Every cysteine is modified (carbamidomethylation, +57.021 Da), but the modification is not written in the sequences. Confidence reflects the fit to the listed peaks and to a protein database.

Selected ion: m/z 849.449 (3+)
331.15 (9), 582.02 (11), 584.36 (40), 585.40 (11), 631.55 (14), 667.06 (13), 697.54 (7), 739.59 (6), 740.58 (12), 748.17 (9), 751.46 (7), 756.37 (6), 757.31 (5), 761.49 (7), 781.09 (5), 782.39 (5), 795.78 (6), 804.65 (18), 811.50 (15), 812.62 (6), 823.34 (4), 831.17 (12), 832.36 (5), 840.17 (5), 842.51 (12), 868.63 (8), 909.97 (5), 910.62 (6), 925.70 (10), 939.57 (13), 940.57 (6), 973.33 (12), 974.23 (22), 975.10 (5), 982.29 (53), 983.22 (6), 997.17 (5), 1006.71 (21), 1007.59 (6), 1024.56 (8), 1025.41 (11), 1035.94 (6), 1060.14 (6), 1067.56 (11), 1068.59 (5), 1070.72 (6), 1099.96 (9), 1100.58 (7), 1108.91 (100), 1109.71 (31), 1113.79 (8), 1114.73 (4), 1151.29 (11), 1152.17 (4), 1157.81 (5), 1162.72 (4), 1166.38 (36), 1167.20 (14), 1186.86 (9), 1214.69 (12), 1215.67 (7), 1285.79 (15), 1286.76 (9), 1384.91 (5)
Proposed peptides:
1. SKDPATGASPLHVAFQQNLPQIAR (confidence 0.99)
Formula: C112H180N34O34 | Share of listed intensity explained: 69% | Cleavages seen: 17 of 23 | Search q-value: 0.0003 | Residues whose order the peaks leave open: S1-K2, G7-A8, S9-L11, P20-I22
Ions assigned:
- y21++, 1108.91
- b19++, 982.29
- y5+, 584.36
- y22++, 1166.38
- y18++, 974.23
- b16++, 804.65
- y7+, 811.50
- y11+, 1285.79
- b13++, 631.55
- y8+, 939.57
- b14++, 667.06
- y10+, 1214.69
- b15++, 740.58
- b11+, 1025.41
- b12++, 582.02
- b22++, 1151.29
- y9+, 1067.56
- y5+ isotope, 585.40
- b18++, 925.70
- y11+ isotope, 1286.76
- b23++, 1186.86
- b3+, 331.15
- b17++, 868.63
- y19++, 1024.56
- y13++, 761.49
- y6+, 697.54
- y10+ isotope, 1215.67
- y7+ isotope, 812.62
- y8+ isotope, 940.57
- y20++, 1060.14
- y9+ isotope, 1068.59
- y12+, 1384.91
- y16++, 909.97
- b12+, 1162.72

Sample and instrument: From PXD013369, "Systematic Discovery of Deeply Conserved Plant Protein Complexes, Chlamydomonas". Sample origin: Chlamydomonas reinhardtii. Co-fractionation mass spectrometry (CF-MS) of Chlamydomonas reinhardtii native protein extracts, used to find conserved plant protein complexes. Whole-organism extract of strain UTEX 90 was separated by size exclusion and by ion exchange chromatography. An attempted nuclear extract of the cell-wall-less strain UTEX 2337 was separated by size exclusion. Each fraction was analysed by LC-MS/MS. Sample details: run type: fraction series; strain: UTEX 2337 (cell wall-less); material: whole cells; extract: nuclear extract (CelLytic PN kit); method: size exclusion fractionation (BioSep-SEC-s4000), Orbitrap Fusion; fraction: 34. The digest was prepared with trypsin. Fragment m/z values are accurate only to about 0.5.